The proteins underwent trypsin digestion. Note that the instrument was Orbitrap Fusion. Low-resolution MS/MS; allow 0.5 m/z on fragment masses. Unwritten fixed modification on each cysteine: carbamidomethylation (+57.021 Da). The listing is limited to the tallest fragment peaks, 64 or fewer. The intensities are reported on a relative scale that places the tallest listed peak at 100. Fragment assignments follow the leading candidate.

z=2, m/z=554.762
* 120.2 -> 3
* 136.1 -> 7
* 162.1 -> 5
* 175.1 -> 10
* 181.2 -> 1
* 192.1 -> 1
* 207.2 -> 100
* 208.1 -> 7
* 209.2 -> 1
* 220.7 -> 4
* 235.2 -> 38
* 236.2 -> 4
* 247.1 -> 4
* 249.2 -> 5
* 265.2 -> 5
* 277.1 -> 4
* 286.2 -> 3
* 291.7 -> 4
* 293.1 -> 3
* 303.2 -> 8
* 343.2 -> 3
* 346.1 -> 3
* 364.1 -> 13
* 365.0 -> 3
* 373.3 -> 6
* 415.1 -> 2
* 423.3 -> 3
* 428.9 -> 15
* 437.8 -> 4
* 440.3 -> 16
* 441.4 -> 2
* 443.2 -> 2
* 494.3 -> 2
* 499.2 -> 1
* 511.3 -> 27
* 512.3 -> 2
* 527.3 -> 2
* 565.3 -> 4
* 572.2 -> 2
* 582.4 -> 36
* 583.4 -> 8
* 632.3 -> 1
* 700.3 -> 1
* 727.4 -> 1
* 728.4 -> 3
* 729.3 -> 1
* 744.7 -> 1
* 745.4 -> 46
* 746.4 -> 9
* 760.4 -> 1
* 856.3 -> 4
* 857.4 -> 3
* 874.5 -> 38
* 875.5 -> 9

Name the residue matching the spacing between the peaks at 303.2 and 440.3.
A difference of 137.1 is observed; it matches histidine (H), residue mass 137.1.

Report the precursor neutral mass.
Taking the proton mass 1.00728 off the m/z and then multiplying by 2 gives 1107.509 Da.

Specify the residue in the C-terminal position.
Residue: arginine (R).

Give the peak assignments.
120.2 imm(F), 136.1 imm(Y), 175.1 y1, 207.2 a2, 235.2 b2, 286.2 y2-NH3, 291.7 y5++, 303.2 y2, 346.1 b3-H2O, 364.1 b3, 365.0 b3 13C, 373.3 y6++, 423.3 y3-NH3, 428.9 y7-H2O++, 437.8 y7++, 440.3 y3, 441.4 y3 13C, 511.3 y4, 512.3 y4 13C, 527.3 b4, 565.3 y5-NH3, 582.4 y5, 583.4 y5 13C, 728.4 y6-NH3, 729.3 y6-NH3 13C, 745.4 y6, 746.4 y6 13C, 856.3 y7-H2O, 874.5 y7, 875.5 y7 13C

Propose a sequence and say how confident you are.
  SFEYAAHQR: 0.99

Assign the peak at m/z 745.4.
m/z 745.4 = y6; the last 6 residues (YAAHQR), charge 1+.